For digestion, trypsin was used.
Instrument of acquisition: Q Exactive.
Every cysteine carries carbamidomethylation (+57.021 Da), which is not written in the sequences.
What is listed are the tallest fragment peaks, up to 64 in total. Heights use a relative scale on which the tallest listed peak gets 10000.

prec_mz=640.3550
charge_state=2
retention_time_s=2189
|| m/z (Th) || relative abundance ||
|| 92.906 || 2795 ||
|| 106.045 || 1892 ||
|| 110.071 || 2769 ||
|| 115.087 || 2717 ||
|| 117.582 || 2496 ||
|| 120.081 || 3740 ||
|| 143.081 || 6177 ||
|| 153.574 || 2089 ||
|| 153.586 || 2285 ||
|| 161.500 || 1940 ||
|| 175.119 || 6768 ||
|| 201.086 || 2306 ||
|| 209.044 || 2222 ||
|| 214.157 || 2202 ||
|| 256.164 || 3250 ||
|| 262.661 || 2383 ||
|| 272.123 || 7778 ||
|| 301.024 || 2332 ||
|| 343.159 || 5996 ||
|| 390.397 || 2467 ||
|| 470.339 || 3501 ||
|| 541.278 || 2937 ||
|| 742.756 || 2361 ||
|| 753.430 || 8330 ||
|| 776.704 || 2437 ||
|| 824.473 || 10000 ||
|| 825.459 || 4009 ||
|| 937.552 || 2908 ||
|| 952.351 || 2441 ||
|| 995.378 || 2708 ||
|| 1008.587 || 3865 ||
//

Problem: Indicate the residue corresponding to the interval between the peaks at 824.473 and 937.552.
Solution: With a residue mass of 113.084, leucine or isoleucine (L/I) matches the gap of 113.079.

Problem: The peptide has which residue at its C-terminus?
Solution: That is arginine (R).

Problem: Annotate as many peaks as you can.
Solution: y1 at 175.119, y4 at 541.278, y6 at 753.430, y7 at 824.473, y8 at 937.552, y9 at 1008.587, b2 at 143.081, b3 at 272.123, b4 at 343.159, a2 at 115.087, int(AE) at 201.086, int(ALA) at 256.164, H immonium at 110.071

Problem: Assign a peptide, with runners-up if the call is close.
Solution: AAEALALVQTHR
Certainty: confident

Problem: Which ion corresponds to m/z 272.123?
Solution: That's b3 at m/z 272.123, in other words the first 3 residues (AAE), charge 1+.